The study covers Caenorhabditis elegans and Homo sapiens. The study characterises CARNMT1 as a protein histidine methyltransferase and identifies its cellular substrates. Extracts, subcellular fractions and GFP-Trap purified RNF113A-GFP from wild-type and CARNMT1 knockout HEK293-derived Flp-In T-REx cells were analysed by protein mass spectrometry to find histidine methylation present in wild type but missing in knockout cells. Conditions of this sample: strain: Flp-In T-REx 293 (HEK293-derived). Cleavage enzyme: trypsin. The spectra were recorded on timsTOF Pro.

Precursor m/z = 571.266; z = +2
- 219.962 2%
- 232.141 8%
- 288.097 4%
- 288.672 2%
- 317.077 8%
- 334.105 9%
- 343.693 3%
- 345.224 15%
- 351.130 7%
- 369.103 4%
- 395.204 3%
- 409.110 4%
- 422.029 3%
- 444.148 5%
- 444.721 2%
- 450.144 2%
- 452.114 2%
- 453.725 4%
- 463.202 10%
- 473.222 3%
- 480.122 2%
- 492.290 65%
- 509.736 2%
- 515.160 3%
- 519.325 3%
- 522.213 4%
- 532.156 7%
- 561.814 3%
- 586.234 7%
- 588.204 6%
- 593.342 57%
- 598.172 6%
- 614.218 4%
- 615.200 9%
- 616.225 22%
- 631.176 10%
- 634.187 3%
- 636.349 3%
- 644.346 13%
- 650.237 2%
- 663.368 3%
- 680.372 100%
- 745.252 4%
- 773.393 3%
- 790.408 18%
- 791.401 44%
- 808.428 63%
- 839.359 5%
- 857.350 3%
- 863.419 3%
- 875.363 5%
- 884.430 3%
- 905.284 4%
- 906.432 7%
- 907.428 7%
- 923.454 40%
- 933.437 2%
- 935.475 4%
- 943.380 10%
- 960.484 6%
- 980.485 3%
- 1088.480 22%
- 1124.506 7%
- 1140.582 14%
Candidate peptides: {"W(+31.99)DQSTFIGR": "90%"}
Mods: dioxidation on W1
Formula: C50H72N14O17
Theoretical neutral mass: 1140.5200 Da
Matched intensity: 62%
Bond coverage: 7 of 8
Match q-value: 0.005
Observed mass: 1140.517 Da
Order taken from the database: G8-R9
Assignments:
- 232.141: y2
- 334.105: b2
- 345.224: y3
- 444.148: b3-18
- 453.725: y8-17(2+)
- 492.290: y4
- 593.342: y5
- 650.237: b5
- 680.372: y6
- 790.408: y7-18
- 791.401: y7-17
- 808.428: y7
- 906.432: y8-17
- 907.428: y8-17 13C
- 923.454: y8